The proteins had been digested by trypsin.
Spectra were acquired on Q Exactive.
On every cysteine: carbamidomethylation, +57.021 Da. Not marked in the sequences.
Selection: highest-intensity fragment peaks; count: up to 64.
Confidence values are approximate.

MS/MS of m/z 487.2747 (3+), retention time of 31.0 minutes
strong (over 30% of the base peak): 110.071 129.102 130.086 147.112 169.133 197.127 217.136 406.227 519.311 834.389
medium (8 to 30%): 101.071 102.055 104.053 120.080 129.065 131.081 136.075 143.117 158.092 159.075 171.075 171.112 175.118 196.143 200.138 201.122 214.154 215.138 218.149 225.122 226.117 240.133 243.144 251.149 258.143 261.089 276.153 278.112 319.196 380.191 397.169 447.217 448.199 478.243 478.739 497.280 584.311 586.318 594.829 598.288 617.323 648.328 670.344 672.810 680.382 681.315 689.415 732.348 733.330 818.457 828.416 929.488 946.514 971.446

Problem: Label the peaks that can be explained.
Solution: 147.112 -> y1, 218.149 -> y2, 319.196 -> y3, 406.227 -> y4, 519.311 -> y5, 689.415 -> y7, 818.457 -> y8, 946.514 -> y9, 594.829 -> y11++, 159.075 -> b2, 828.416 -> b8, 129.102 -> y1-H2O, 130.086 -> y1-NH3, 200.138 -> y2-H2O, 201.122 -> y2-NH3, 929.488 -> y9-NH3, 586.318 -> y11-NH3++, 131.081 -> a2, 101.071 -> Imm-Q, 102.055 -> Imm-E

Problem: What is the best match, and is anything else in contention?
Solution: TGINKQEGIISTAK, 0.99

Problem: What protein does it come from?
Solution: Cadherin-1 (CDH1, A0A0E3DBY0), residues 451 to 464.

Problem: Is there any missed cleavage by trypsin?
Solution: 1 skipped, after K5.

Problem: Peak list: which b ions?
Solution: b2 and b8.

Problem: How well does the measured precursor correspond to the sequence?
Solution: m/z (calc) = 487.2753; error = -1.3 ppm.